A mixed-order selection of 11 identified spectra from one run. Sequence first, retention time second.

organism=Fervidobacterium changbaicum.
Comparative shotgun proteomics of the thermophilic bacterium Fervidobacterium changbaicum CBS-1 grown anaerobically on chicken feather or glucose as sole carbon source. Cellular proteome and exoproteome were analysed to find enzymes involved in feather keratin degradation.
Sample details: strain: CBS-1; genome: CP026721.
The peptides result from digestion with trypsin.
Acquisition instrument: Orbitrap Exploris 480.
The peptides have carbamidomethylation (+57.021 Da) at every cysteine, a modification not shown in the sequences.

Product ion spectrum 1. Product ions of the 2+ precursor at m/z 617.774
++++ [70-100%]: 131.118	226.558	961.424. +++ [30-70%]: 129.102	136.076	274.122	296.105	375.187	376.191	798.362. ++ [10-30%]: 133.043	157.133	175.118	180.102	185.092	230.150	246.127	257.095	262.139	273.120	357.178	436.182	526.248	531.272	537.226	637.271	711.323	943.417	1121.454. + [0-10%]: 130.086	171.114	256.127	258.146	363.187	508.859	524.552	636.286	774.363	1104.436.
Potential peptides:
1. LCYSGQYTKD (prob. 99%)
Fragment matches: y8 961.424; b2 274.122; y7 798.362; Y immonium 136.076; y9 1121.454; y2 262.139; a2 246.127; y6 711.323; y4 526.248; int. YSGQ 436.182; int. SGQ 273.120; y8-H2O 943.417; C(cam) immonium 133.043; y3 363.187; y9-NH3 1104.436
RT: 29.4 min

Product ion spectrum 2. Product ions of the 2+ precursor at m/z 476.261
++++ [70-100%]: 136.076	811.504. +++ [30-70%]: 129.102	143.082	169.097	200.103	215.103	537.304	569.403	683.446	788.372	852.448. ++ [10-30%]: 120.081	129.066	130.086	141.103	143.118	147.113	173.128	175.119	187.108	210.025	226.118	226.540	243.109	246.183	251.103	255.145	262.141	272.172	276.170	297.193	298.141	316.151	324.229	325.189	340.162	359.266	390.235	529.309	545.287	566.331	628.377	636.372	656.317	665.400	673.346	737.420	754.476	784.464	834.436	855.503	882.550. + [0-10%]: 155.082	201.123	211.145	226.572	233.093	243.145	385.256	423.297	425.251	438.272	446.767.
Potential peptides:
1. VDTVFKDK (prob. 99%)
Fragment matches: y1-H2O 129.102; y7 852.448; y4 537.304; b2 215.103; y6 737.420; a2 187.108; y1 147.113; F immonium 120.081; y2 262.141; y5 636.372; b3 316.151; b3-H2O 298.141; y3 390.235; y7-H2O 834.436; y1-NH3 130.086
RT: 53.1 min

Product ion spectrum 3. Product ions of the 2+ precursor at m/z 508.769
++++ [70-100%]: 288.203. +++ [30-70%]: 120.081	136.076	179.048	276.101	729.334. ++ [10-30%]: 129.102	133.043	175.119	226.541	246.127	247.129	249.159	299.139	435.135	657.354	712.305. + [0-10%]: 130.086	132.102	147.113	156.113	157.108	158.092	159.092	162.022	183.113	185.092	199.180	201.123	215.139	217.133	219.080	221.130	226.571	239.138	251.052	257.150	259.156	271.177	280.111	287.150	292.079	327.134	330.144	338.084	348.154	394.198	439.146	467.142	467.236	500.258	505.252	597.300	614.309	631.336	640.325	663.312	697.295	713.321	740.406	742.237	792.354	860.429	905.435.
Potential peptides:
1. RFYFDLR (prob. 95%)
Fragment matches: y2 288.203; b5 729.334; Y immonium 136.076; F immonium 120.081; y1 175.119; b5-NH3 712.305; y1-NH3 158.092; y2-NH3 271.177; y6 860.429; y1-H2O 157.108; prec-NH3++ 500.258; b4 614.309; b2-NH3 287.150; b3 467.236
RT: 60.0 min

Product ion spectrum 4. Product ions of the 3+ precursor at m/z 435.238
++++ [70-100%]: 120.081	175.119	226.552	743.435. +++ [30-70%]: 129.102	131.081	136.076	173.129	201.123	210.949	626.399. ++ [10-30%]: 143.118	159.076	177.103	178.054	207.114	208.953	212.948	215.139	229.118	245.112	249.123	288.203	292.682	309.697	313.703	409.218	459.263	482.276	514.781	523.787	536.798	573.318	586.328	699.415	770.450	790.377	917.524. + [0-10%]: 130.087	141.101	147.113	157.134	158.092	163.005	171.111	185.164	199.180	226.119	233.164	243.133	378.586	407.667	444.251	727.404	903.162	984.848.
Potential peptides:
1. SAVEFALGRKPE (prob. 99%)
Fragment matches: F immonium 120.081; a2 131.081; y7 770.450; y9++ 523.787; b2 159.076; y8++ 459.263; y6 699.415; y8 917.524; y5 586.328; y10++ 573.318; y9-H2O++ 514.781; y2 245.112
RT: 44.4 min

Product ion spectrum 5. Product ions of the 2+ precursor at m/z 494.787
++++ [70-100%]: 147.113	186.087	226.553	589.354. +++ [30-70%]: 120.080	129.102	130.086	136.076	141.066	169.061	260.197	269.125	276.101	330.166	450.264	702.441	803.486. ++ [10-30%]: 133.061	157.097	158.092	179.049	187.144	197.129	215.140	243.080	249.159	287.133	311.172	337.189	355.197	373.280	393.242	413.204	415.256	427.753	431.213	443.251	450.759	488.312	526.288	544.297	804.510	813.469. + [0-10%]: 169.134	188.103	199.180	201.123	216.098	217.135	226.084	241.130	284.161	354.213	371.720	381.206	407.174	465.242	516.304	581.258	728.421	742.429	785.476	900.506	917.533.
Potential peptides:
1. ANTLTDIIK (prob. 99%)
Fragment matches: y5 589.354; b2 186.087; y1 147.113; y7 803.486; b2-NH3 169.061; y6 702.441; int. LTD 330.166; y1-H2O 129.102; y2 260.197; y1-NH3 130.086; y8-H2O++ 450.264; b3-H2O 269.125; y8-NH3++ 450.759; y3 373.280; b3 287.133; int. TLTD 431.213; int. TL-CO 187.144; a2 158.092; y4 488.312; y7-H2O++ 393.242; int. TL 215.140; int. LTDI 443.251; int. TL-H2O 197.129; y8-NH3 900.506; int. NT 216.098; int. NT-CO 188.103; y7-H2O 785.476; y8 917.533
RT: 57.8 min

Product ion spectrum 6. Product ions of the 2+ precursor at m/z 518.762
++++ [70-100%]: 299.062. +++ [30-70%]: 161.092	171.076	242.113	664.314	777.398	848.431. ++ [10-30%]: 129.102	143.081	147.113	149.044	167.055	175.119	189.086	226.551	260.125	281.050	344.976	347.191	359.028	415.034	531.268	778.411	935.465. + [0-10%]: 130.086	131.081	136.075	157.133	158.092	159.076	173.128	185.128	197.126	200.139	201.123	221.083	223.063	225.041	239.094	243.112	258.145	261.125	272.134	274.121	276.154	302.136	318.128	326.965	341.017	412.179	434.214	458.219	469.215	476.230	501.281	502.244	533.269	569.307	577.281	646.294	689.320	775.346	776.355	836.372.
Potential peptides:
1. TSALSTEAEK (prob. 99%)
Fragment matches: y6 664.314; b3-H2O 242.113; b2-H2O 171.076; a2 161.092; y8 848.431; y7 777.398; b2 189.086; y1-H2O 129.102; y1 147.113; b3 260.125; y3 347.191; y9 935.465; y5 577.281; y2 276.154; int. AL-CO 157.133; y2-H2O 258.145; int. SA-CO 131.081; y1-NH3 130.086; y4 476.230; int. LS-CO 173.128; y6-H2O 646.294; int. AL 185.128; int. LS 201.123; int. TEA 302.136; int. SA 159.076; int. STE 318.128; y4-H2O 458.219
RT: 17.6 min

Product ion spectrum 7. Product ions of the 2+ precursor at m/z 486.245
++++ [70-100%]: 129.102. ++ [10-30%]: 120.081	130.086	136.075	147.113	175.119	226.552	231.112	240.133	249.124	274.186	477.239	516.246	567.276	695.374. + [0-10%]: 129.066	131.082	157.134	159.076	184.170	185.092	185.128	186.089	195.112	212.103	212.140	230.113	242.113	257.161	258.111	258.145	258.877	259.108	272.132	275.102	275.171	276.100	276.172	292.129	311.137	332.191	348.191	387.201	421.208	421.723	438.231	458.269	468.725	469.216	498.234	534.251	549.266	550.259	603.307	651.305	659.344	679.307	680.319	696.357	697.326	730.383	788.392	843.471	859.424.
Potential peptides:
1. EFKEYQK (prob. 99%)
Fragment matches: y1-H2O 129.102; Y immonium 136.075; y1 147.113; y1-NH3 130.086; prec-H2O++ 477.239; a2 249.124; F immonium 120.081; y4 567.276; y5 695.374; b4-H2O 516.246; y3 438.231; b5-H2O 679.307; y6++ 421.723; y2-H2O 257.161; y2-NH3 258.145; y4-H2O 549.266; int. YQ 292.129; y5++ 348.191; b4 534.251; b5 697.326; int. FK 276.172; y2 275.171; y3-NH3 421.208; b2-H2O 259.108; y4-NH3 550.259; b3-H2O 387.201
RT: 15.0 min

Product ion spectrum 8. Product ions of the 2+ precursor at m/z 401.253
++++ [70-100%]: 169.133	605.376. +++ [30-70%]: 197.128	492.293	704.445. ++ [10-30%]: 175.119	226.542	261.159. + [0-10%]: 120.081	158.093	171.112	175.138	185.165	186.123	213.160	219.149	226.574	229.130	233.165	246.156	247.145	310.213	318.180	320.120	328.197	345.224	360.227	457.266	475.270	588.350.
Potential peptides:
1. PVIFVAR (prob. 99%)
Fragment matches: a2 169.133; y5 605.376; b2 197.128; y6 704.445; y4 492.293; y1 175.119; int. IF 261.159; y2-NH3 229.130; y3 345.224; int. VIF 360.227; y3-NH3 328.197; y1-NH3 158.093; b3 310.213; y2 246.156; int. VI-CO 185.165; int. IF-CO 233.165; y4-NH3 475.270; int. VI 213.160; y5-NH3 588.350; F immonium 120.081; int. FV-CO 219.149; int. VA 171.112; int. FV 247.145; int. FVA 318.180
RT: 83.1 min

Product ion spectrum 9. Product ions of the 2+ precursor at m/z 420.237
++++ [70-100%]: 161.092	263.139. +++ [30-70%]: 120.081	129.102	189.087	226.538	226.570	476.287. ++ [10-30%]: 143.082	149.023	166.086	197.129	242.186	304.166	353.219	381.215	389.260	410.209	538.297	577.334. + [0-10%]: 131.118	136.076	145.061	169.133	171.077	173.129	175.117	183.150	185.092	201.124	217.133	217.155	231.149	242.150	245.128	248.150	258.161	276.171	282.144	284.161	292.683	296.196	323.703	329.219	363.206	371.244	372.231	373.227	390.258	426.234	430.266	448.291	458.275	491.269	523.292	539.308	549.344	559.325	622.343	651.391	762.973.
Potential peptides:
1. TSIKFPF (prob. 98%)
Fragment matches: y2 263.139; a2 161.092; b2 189.087; int. SIKF 476.287; F immonium 120.081; y3 410.209; int. IK 242.186; b5 577.334; y4 538.297; y1 166.086; b5-H2O 559.325; int. SI-CO 173.129; b3-H2O 284.161; y2-H2O 245.128; int. SIK 329.219; y5 651.391; int. SI 201.124; int. KF 276.171; b2-H2O 171.077; b4 430.266
RT: 77.0 min

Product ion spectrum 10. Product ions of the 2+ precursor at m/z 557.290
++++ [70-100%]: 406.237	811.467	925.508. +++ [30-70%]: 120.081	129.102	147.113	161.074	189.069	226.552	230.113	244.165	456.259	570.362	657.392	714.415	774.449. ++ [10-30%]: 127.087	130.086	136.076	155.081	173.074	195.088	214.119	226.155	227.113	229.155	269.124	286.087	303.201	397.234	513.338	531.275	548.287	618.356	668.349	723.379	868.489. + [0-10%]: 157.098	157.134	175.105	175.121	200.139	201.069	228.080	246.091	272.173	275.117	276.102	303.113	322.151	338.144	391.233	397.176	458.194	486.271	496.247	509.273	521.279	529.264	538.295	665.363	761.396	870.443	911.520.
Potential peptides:
1. GMGGPGSGPIGVK (prob. 99%)
Fragment matches: y9++ 406.237; y11 925.508; y9 811.467; a2 161.074; y8 714.415; y1 147.113; y1-H2O 129.102; b2 189.069; y6 570.362; y7 657.392; y1-NH3 130.086; y3 303.201; y10 868.489; int. GP-CO 127.087; int. GP 155.081; y2-NH3 229.155; prec-H2O++ 548.287; y9-H2O++ 397.234; y5 513.338; int. GGPG 269.124; b3 246.091; b4 303.113; a4 275.117; int. GV 157.098; b3-H2O 228.080; int. PGSGPI 509.273
RT: 36.3 min

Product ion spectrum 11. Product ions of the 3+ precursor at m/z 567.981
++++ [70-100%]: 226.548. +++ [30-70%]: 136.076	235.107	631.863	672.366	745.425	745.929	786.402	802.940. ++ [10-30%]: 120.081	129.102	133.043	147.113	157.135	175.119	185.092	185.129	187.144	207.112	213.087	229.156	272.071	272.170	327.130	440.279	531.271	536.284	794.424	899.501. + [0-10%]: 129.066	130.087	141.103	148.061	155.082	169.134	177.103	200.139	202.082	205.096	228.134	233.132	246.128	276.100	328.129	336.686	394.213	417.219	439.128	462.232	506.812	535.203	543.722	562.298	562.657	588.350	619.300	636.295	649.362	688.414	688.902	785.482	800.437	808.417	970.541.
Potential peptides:
1. PN[+0.9840]NISYARPTIIVSR (prob. 98%)
Fragment matches: Y immonium 136.076; y14++ 802.940; y11++ 631.863; y13++ M+1 745.929; y13++ 745.425; b3 327.130; y1 175.119; b2 213.087; a2 185.092; y14-NH3++ 794.424; y7 785.482; y10++ 588.350; y9++ 506.812; prec-NH3+++ 562.298
RT: 52.8 min